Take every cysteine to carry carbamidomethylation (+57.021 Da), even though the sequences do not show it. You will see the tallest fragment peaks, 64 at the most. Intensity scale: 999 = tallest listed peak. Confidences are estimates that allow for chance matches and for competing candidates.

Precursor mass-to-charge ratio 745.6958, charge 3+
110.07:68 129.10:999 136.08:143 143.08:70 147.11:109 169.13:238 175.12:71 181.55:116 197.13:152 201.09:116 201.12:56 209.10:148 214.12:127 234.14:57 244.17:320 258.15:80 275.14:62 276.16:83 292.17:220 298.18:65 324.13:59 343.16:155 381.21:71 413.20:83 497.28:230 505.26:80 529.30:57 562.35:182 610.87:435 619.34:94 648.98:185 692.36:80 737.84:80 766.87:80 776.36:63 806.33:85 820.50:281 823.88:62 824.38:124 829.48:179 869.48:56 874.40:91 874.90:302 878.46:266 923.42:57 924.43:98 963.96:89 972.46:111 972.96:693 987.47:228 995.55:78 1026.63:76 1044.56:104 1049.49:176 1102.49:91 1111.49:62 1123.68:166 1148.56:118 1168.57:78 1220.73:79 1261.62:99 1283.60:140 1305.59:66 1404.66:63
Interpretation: YKPVTN[Deamidated]QVECHPYLTQEK
Estimated confidence: 65%
Also possible: YKPVTNQ[Deamidated]VECHPYLTQEK, 15%
Too few site-determining ions to place the modification firmly.
Precursor neutral mass: 2234.066 Da
Ions assigned under the best match: 129.10 -> y1-H2O, 878.46 -> y7, 292.17 -> b2, 136.08 -> immonium Y, 972.46 -> y16^2, 147.11 -> y1, 874.40 -> y14^2, 963.96 -> y16-NH3^2, 276.16 -> y2, 258.15 -> y2-H2O, 505.26 -> y4, 110.07 -> immonium H, 275.14 -> b2-NH3, 823.88 -> y13^2

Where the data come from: The study's record names Escherichia coli and Homo sapiens. Recorded for this sample: strain: A549; material: cells; treatment: 4% formaldehyde fixation; dose: 1 mM labeling reagent; time: 30 min labeling; medium: Ham's F-12K with 10% FBS. For digestion, trypsin was used. Fragmentation was carried out by HCD, with Orbitrap Eclipse as the instrument.